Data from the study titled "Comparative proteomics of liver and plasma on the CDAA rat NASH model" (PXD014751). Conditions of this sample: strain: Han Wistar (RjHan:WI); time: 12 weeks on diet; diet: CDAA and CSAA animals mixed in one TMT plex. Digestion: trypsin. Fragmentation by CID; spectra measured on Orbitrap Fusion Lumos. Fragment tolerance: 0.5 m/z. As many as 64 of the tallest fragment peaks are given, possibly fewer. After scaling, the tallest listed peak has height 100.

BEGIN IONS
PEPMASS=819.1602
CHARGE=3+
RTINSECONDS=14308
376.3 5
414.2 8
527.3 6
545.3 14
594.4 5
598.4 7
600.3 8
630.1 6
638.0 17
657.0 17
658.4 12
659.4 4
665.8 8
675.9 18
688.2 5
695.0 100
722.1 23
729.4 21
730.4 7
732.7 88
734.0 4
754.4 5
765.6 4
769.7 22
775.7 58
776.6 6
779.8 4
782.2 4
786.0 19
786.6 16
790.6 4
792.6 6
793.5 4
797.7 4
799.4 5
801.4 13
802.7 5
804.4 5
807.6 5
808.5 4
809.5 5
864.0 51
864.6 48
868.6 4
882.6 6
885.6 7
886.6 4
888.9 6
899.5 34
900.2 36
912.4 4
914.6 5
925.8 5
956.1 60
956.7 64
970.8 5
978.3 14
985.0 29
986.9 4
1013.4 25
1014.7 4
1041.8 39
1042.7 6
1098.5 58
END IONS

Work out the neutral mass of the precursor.
Taking the proton mass 1.00728 off the m/z and then multiplying by 3 gives 2454.459 Da.

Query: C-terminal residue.
Leucine or isoleucine, L/I.

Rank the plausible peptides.
(+229.16)-YQK(+229.16)PVLAAIQGVALGGGLEL
Est. probability: 0.99
Not ruled out: nothing close

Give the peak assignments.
[(527.3, "y6-H2O"), (545.3, "y6"), (658.4, "y7"), (659.4, "y7 M+1"), (722.1, "b9++"), (729.4, "y8"), (730.4, "y8 M+1"), (786.0, "b10++"), (864.0, "b12++"), (885.6, "y10"), (886.6, "y10 M+1"), (899.5, "b13++"), (956.1, "b14++"), (985.0, "b15++"), (1013.4, "y11 or b16++"), (1041.8, "b17++"), (1098.5, "b18++")]

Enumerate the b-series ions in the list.
b9, b10, b12, b13, b14, b15, b17 and b18.

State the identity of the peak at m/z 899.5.
You are looking at b13++ at m/z 899.5, which corresponds to the first 13 residues (YQKPVLAAIQGVA), charge 2+.